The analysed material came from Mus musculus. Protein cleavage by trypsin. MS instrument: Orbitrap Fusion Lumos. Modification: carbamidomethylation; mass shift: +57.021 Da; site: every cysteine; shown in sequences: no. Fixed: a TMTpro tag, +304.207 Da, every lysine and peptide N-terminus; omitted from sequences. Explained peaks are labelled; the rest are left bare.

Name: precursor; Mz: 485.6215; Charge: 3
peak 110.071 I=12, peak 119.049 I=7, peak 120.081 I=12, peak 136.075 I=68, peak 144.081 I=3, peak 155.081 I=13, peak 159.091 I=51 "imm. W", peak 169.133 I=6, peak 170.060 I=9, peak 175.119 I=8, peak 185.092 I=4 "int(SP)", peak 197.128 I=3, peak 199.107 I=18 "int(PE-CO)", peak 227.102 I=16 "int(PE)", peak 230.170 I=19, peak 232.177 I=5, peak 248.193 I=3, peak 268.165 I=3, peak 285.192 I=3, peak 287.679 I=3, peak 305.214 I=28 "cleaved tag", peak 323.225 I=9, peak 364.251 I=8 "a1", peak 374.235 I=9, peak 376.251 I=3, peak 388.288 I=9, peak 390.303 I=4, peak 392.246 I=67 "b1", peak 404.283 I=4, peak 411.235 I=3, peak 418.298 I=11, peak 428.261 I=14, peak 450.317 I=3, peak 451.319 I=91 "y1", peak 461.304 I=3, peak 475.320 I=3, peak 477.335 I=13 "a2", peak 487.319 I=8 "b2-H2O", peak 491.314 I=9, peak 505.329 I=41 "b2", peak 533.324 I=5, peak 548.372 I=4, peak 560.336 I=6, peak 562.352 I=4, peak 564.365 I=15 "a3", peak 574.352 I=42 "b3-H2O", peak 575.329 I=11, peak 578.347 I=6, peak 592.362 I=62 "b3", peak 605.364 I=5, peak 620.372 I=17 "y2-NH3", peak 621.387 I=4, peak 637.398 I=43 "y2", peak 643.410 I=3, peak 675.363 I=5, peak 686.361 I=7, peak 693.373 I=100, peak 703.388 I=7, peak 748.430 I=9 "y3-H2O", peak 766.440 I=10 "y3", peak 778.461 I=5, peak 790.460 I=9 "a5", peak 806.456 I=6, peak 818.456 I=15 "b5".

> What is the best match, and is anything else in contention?
SISPEWK 99%